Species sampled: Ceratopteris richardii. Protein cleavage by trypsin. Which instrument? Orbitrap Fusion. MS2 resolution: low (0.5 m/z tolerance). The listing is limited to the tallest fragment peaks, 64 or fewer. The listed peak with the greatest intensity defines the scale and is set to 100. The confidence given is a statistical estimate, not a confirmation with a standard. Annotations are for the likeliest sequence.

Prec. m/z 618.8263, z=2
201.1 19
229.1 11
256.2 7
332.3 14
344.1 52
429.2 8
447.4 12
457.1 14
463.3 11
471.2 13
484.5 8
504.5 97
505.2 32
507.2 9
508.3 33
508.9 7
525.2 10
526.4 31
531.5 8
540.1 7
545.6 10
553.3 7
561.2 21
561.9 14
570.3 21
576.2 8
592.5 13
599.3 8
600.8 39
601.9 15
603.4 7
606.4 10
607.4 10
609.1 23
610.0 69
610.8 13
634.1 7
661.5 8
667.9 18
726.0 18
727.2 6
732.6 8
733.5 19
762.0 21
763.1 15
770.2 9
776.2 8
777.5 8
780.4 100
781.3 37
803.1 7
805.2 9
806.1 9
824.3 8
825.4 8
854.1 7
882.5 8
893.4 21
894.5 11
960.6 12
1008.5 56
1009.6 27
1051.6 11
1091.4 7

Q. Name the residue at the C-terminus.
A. Lysine, symbol K.

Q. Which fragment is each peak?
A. y(3) = 332.3, y(5) = 504.5, y(7) = 780.4, y(8) = 893.4, y(9) = 1008.5, y(9)^2 = 505.2, b(2) = 229.1, b(3) = 344.1, b(4) = 457.1, b(6) = 733.5, y(6)-H2O = 599.3, a(2) = 201.1, a(4) or y(4)-H2O = 429.2, y(4) or y(8)^2 = 447.4, precursor-H2O^2 = 610.0, y(7) M+1 = 781.3, y(8) M+1 = 894.5, y(9) M+1 = 1009.6

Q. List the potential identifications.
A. DIDIYLGDGKK (prob. 99%)

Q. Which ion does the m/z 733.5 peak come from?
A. The peak at m/z 733.5 is the ion b(6), which here means the first 6 residues (DIDIYL), charge 1+.

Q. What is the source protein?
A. Nudix hydrolase domain-containing protein (KP509_09G087200, A0A8T2U4F5), residues 270 to 280.

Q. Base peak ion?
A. The peak at m/z 780.4 comes from y(7), that is, the last 7 residues (YLGDGKK), charge 1+.